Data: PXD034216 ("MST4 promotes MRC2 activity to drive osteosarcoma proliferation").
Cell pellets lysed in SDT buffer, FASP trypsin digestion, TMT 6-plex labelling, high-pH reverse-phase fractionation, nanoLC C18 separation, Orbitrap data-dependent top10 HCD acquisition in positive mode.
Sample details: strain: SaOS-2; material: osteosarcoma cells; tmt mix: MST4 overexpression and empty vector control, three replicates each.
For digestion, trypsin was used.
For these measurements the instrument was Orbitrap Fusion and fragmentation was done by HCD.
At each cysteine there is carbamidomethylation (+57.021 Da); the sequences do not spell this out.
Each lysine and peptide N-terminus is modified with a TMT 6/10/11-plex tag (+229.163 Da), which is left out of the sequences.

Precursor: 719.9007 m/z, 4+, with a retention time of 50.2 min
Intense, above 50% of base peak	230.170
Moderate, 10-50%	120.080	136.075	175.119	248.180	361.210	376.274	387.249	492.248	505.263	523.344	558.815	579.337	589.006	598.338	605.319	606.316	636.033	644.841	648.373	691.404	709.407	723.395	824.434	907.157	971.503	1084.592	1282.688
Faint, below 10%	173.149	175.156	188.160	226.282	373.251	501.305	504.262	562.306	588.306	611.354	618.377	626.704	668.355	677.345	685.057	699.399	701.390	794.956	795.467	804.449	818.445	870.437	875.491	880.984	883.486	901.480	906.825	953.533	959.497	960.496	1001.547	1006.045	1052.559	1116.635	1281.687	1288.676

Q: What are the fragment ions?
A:
376.274: y_1
523.344: y_2
709.407: y_4
824.434: y_5
971.503: y_6
1084.592: y_7
794.956: y_9^2
880.984: y_11^2
1052.559: y_14^2
387.249: b_3^2
501.305: b_5^2
1116.635: b_6
558.815: b_6^2
1288.676: b_8
644.841: b_8^2
598.338: b_10^3
636.033: b_11^3
685.057: b_12^3
723.395: b_13^3
120.080: immonium F
230.170: intact tag

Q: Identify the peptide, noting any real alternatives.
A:
1. GKEVEDGDKFIFN(deam)GEFK (firm)